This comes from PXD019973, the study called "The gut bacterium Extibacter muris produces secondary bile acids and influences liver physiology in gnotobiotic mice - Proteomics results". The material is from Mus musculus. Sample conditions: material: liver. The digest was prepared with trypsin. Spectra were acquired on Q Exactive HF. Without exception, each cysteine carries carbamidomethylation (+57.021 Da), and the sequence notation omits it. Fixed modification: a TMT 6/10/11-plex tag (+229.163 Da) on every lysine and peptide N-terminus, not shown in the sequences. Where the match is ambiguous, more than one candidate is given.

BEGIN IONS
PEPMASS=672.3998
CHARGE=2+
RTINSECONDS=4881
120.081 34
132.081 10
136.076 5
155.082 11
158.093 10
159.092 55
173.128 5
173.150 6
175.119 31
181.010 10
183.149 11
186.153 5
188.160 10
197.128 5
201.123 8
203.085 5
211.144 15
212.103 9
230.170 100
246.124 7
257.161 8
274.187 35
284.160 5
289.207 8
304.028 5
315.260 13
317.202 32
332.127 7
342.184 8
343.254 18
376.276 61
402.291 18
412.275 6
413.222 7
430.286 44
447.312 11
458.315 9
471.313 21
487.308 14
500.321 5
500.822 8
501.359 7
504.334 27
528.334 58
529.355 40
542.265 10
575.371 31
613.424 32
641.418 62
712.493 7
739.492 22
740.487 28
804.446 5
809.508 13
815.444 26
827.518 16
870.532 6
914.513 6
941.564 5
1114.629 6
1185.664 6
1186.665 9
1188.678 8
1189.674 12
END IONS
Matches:
- SLVPLMAEVR: 0.99
PTMs: only the fixed ones
Theoretical neutral mass: 1342.7845 Da
Share of listed intensity explained: 38%
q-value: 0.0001
Taxon: Mus musculus
Measured neutral mass: 1342.785 Da
Fragment annotation: 175.12: y1; 274.19: y2; 815.44: y7; 914.51: y8; 317.20: b1; 430.29: b2; 529.36: b3; 739.49: b5; 870.53: b6; 941.56: b7; 158.09: y1-NH3; 257.16: y2-NH3; 412.28: b2-H2O; 289.21: a1; 402.29: a2; 501.36: a3; 332.13: int. MAE; 342.18: int. PLM; 413.22: int. PLMA; 542.27: int. PLMAE; 230.17: intact tag